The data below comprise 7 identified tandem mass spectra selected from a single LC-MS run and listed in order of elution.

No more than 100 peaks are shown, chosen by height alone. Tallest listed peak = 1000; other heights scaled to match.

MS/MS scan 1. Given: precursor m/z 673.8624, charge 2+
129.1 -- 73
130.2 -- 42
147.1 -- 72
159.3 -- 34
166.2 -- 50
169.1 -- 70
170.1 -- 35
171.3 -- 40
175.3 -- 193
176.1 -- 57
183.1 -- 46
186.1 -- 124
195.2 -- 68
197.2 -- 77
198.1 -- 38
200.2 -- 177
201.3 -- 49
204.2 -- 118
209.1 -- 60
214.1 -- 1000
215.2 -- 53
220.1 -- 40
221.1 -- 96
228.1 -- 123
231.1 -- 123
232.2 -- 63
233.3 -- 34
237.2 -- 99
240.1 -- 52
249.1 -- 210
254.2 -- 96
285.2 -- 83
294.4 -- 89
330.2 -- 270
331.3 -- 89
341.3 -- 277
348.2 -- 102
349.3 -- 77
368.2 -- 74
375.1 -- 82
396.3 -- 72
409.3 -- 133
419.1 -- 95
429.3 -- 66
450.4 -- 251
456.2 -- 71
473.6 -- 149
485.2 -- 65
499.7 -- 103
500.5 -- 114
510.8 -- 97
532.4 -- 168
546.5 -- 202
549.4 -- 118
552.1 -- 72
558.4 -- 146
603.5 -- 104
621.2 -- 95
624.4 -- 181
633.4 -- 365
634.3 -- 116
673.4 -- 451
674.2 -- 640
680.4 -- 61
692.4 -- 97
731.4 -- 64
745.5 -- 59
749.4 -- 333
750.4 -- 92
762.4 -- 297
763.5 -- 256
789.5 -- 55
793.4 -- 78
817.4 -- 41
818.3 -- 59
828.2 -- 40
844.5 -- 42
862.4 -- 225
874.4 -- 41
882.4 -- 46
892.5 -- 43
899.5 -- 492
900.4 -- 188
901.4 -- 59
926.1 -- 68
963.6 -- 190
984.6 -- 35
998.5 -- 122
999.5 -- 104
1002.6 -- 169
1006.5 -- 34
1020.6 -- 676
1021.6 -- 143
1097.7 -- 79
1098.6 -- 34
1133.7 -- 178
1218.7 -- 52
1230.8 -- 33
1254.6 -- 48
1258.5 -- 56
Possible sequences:
1. GRILGAFEQAER: 90%
Intensity explained: 23%; Neutral mass: 1345.710 Da; Residues the ladder does not order: G1-R2, L4-E8, A10-E11
Annotated peaks: y1 at 175.3, a2 at 186.1, b2-NH3 at 197.2, b2 at 214.1, y3 at 375.1, y9++ at 510.8, y6-NH3 at 762.4, b8 at 844.5, y9-H2O at 1002.6, y9 at 1020.6, y9 iso1 at 1021.6, y10 at 1133.7

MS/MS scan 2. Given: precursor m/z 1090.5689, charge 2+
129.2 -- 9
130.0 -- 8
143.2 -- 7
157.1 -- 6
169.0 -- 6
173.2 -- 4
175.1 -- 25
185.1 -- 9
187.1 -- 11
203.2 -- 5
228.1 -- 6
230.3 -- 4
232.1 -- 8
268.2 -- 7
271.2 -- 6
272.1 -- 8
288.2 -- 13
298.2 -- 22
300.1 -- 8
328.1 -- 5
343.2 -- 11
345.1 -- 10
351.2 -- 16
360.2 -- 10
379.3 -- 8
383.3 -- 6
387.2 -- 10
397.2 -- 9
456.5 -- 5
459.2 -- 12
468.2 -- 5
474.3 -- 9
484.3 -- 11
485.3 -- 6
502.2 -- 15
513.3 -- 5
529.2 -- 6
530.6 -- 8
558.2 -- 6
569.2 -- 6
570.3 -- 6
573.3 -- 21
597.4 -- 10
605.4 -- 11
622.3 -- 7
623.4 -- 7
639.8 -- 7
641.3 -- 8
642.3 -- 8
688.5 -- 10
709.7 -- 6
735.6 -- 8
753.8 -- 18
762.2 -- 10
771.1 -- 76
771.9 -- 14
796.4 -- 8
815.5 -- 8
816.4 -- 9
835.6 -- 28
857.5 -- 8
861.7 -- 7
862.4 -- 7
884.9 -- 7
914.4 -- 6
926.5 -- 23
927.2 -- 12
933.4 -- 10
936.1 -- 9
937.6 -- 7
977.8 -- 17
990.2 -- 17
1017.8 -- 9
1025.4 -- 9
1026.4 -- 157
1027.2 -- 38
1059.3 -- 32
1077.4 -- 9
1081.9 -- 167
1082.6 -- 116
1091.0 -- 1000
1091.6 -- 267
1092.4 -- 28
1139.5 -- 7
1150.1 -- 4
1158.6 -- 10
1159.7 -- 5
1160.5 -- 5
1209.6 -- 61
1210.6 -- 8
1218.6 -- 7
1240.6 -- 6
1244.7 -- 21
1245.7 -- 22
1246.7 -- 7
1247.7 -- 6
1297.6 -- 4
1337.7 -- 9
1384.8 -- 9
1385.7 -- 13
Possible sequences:
1. EPAVAGDRPELTEASVVVAGGR: 99%
Intensity explained: 22%; Neutral mass: 2179.123 Da; Residues the ladder does not order: G6-D7, P9-E10, L11-E13, A14-V17, A19-G20
Annotated peaks: y1 at 175.1, y2 at 232.1, y3-H2O at 271.2, b3 at 298.2, y4-NH3 at 343.2, y4 at 360.2, b4-H2O at 379.3, b4 at 397.2, y5 at 459.2, b5 at 468.2, b7-H2O at 622.3, y15++ at 771.1, b8 at 796.4, y9 at 815.5, y10-H2O at 926.5, y20++ at 977.8, y21++ at 1026.4, precursor-H2O++ at 1081.9, y12 at 1158.6, y12 iso1 at 1159.7, b12-H2O at 1218.6, y14 at 1384.8

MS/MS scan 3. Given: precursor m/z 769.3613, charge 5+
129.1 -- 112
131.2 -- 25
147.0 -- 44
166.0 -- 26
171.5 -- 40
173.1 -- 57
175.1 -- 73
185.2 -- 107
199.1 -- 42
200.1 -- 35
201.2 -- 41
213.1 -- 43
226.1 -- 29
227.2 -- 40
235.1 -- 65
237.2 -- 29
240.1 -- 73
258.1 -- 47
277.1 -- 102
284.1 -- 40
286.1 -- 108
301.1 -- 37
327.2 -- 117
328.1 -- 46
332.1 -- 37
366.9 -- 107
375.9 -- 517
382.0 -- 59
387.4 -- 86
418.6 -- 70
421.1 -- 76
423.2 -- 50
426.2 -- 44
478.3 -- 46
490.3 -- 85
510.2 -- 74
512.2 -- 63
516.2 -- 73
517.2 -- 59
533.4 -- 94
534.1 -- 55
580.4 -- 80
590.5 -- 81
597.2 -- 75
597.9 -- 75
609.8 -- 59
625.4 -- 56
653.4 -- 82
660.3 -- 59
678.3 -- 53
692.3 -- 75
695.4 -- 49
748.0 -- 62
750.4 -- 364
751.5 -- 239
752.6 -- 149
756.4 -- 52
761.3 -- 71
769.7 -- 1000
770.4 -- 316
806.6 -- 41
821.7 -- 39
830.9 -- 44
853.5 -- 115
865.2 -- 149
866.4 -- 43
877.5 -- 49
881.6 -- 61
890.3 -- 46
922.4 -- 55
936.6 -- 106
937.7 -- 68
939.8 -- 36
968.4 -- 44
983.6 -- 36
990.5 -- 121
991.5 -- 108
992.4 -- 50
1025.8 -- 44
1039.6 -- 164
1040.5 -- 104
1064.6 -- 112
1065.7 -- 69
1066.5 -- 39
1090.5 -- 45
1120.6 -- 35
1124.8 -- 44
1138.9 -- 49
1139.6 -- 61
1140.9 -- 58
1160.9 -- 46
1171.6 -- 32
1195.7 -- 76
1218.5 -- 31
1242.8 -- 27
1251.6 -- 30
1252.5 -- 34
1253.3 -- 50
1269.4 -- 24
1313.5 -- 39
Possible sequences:
1. VITHEDGTEGVLSDGDHVEVGDQLM(+15.99)EGAADPHEVLR: 99%
Intensity explained: 28%; Neutral mass: 3841.770 Da; Residues the ladder does not order: V1-E5, G7-T8, E9-G10, V11-L12, D14-V20, G21-E26, G27-A28, A29-D30, H32-E33, V34-L35
Annotated peaks: y1 at 175.1, a2 at 185.2, y6++ at 375.9, y3 at 387.4, b5 at 580.4, y5 at 653.4, b6 at 695.4, y6 at 750.4, b8 at 853.5, y16++ at 877.5, y8 at 936.6, y8 iso1 at 937.7, y9-NH3 at 990.5, b10 at 1039.6, b10 iso1 at 1040.5, y10 at 1064.6, y10 iso1 at 1065.7, b11-H2O at 1120.6, b12 at 1251.6, y23++ at 1253.3

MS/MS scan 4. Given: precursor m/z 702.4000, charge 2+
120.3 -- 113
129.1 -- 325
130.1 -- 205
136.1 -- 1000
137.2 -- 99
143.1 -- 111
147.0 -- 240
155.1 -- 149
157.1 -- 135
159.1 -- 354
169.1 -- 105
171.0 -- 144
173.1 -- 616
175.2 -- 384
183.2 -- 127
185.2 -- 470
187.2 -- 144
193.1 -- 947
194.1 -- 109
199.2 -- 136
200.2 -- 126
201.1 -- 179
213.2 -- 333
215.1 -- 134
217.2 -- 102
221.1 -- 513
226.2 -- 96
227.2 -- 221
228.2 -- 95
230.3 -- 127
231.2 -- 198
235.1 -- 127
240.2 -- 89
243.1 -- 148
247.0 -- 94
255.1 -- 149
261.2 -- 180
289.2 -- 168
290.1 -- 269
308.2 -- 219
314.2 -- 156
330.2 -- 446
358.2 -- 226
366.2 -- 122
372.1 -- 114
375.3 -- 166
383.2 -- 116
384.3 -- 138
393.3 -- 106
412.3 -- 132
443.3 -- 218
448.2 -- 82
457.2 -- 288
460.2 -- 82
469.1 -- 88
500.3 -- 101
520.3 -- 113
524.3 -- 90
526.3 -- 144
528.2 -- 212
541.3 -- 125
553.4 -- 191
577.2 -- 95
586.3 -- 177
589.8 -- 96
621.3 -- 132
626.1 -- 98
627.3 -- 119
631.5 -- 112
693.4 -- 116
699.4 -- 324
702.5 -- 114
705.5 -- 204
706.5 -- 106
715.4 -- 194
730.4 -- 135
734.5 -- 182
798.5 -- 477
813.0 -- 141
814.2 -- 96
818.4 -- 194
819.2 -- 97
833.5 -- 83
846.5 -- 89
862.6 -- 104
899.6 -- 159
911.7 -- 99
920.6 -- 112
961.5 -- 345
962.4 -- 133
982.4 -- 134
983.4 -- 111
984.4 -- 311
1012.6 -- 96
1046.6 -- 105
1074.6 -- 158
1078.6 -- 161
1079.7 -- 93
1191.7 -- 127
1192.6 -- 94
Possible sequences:
1. LLMEVLGTSATLR: 90%
Intensity explained: 17%; Neutral mass: 1402.785 Da; Residues the ladder does not order: E4-V5, G7-S9, A10-L12
Annotated peaks: y1-H2O at 157.1, y1 at 175.2, a2 at 199.2, b2 at 227.2, a3 at 330.2, b3 at 358.2, y4-NH3 at 443.3, y4 at 460.2, b5 at 586.3, precursor-H2O++ at 693.4, b6 at 699.4, y7 at 705.5, y7 iso1 at 706.5, y8 at 818.4, y9-H2O at 899.6, y10 at 1046.6

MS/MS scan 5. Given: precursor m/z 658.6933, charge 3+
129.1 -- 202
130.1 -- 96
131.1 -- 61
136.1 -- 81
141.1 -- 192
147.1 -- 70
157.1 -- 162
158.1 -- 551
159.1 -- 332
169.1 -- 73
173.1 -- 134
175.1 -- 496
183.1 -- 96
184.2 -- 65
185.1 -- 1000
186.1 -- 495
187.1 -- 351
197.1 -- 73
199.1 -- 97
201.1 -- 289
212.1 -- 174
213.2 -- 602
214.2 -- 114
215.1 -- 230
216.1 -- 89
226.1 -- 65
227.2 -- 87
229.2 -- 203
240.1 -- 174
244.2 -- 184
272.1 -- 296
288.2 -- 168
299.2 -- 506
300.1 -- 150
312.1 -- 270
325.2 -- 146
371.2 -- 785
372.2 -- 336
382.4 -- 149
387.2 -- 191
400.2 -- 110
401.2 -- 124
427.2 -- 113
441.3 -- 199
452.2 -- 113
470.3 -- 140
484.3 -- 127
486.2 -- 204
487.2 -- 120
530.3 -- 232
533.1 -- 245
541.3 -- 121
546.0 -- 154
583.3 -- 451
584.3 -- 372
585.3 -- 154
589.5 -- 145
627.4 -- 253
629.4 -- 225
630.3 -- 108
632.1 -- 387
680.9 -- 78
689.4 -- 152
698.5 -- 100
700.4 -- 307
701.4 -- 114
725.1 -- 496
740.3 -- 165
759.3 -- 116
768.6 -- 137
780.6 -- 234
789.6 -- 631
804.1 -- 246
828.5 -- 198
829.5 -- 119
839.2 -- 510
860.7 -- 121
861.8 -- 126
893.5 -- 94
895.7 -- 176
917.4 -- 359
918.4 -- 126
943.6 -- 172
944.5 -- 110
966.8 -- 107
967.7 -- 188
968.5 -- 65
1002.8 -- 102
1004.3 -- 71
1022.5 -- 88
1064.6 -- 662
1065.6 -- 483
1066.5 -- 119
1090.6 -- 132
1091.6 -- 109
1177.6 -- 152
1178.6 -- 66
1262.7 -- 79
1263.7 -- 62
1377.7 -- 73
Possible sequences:
1. VLVDGVDVLPNLLADEHR: 99%
Intensity explained: 27%; Neutral mass: 1973.058 Da; Residues the ladder does not order: V1-L2, V3-D4, N11-L12, A14-D15, E16-H17
Annotated peaks: y1 at 175.1, a2 at 185.1, b2 at 213.2, y2 or b3 at 312.1, b4 at 427.2, y3 at 441.3, b5 at 484.3, y9++ at 533.1, b6 at 583.3, y10++ at 589.5, y5 at 627.4, b7 at 698.5, y6 at 740.3, y8 at 967.7, y8 iso1 at 968.5, y9 at 1064.6, y9 iso1 at 1065.6, y10 at 1177.6, y10 iso1 at 1178.6

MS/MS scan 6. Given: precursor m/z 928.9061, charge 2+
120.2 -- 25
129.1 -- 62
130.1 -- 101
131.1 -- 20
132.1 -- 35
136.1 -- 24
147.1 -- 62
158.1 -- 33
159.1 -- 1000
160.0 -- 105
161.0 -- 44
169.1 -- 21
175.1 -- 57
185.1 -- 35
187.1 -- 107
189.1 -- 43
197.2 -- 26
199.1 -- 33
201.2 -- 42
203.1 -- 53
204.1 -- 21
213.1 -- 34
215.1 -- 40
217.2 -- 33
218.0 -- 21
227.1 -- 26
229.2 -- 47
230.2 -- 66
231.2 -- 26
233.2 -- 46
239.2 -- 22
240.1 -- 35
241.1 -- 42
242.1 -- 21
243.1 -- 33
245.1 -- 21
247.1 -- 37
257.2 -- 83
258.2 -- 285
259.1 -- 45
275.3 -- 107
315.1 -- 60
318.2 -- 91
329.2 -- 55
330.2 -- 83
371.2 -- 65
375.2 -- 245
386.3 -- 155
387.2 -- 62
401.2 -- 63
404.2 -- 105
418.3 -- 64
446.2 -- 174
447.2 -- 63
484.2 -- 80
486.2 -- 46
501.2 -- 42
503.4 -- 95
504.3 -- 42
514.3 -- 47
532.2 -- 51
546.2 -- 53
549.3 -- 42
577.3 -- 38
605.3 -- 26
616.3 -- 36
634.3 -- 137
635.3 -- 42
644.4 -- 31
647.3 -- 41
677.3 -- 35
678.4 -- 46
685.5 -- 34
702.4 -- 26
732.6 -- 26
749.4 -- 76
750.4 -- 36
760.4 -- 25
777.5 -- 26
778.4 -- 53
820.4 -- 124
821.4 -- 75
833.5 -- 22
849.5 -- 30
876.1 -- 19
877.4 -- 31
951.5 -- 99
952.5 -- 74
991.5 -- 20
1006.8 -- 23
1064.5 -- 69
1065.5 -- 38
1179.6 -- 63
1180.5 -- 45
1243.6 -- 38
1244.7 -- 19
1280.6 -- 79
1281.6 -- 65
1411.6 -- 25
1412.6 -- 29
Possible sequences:
1. GMWAMTDLMADMVEQK: 99%
Intensity explained: 59%; Neutral mass: 1855.798 Da; Residues the ladder does not order: G1-M2
Annotated peaks: y1-H2O at 129.1, y1-NH3 at 130.1, y1 at 147.1, imm. W at 159.1, b2 at 189.1, y2-H2O at 257.2, y2-NH3 at 258.2, y2 at 275.3, b3 at 375.2, y3-H2O at 386.3, y3 at 404.2, a4 at 418.3, b4 at 446.2, b4 iso1 at 447.2, y4 at 503.4, y4 iso1 at 504.3, a5 at 549.3, b5 at 577.3, y5 at 634.3, y5 iso1 at 635.3, b6 at 678.4, y6 at 749.4, y6 iso1 at 750.4, y7 at 820.4, y7 iso1 at 821.4, y8 at 951.5, y8 iso1 at 952.5, y9 at 1064.5, y9 iso1 at 1065.5, y10 at 1179.6, y10 iso1 at 1180.5, y11 at 1280.6, y11 iso1 at 1281.6, y12 at 1411.6

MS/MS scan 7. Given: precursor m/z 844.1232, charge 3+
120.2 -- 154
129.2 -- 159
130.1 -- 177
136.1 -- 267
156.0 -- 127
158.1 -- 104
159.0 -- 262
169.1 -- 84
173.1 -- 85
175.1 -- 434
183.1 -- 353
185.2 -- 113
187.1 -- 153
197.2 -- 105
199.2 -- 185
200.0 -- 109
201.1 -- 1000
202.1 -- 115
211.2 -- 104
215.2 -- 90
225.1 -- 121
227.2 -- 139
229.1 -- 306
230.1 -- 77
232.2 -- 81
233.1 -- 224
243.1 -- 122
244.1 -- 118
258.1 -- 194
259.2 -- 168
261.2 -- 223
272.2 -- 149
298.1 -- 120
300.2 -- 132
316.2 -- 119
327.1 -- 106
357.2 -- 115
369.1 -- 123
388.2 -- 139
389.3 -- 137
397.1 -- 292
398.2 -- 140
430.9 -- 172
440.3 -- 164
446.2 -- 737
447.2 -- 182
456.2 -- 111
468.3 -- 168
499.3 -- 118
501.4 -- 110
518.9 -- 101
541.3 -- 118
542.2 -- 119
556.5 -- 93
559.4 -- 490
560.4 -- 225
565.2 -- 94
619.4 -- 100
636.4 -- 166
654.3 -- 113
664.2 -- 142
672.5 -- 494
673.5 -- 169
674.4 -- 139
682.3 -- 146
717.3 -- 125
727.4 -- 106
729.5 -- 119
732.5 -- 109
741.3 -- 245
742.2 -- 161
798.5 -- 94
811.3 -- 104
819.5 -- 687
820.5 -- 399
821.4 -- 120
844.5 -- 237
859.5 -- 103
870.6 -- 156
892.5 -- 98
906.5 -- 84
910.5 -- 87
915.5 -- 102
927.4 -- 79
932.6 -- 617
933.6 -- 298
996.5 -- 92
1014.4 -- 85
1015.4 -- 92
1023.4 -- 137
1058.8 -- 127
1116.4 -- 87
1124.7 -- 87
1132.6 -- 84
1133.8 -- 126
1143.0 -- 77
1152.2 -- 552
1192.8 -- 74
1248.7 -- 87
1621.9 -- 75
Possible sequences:
1. EVADASLSHPYLDTVLFILGITR: 99%
Intensity explained: 45%; Neutral mass: 2529.348 Da; Residues the ladder does not order: E1-V2, S6-H9, P10-D13, T14-V15, I21-T22
Annotated peaks: imm. F at 120.2, imm. Y at 136.1, y1-NH3 at 158.1, y1 at 175.1, a2 at 201.1, b2 at 229.1, a3 at 272.2, b3 at 300.2, y3 at 389.3, b4-H2O at 397.1, y4 at 446.2, y4 iso1 at 447.2, b5-H2O at 468.3, y5 at 559.4, y5 iso1 at 560.4, y6 at 672.5, y6 iso1 at 673.5, y7 at 819.5, y7 iso1 at 820.5, b9-H2O at 892.5, b9 at 910.5, y8 at 932.6, y8 iso1 at 933.6, y18++ at 1023.4, y19++ at 1058.8, y20++ at 1116.4, y10 at 1132.6

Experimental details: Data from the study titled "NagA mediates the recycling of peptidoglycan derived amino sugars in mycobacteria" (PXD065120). Taxonomy: Mycolicibacterium smegmatis. Cells grown in 7H9 to OD600 0.8, lysed by lysozyme, bead-beating and sonication; proteins run briefly on SDS-PAGE, in-gel trypsin digestion; nanoLC on Orbitrap Fusion, HCD, label-free. Sample details: material: whole cells; medium: Middlebrook 7H9; time: mid-exponential phase (OD600 0.8); genotype: wild type. Proteolysis was carried out with trypsin. The peptides were measured on Orbitrap Fusion. The fragment scans are low resolution (about ±0.5 m/z).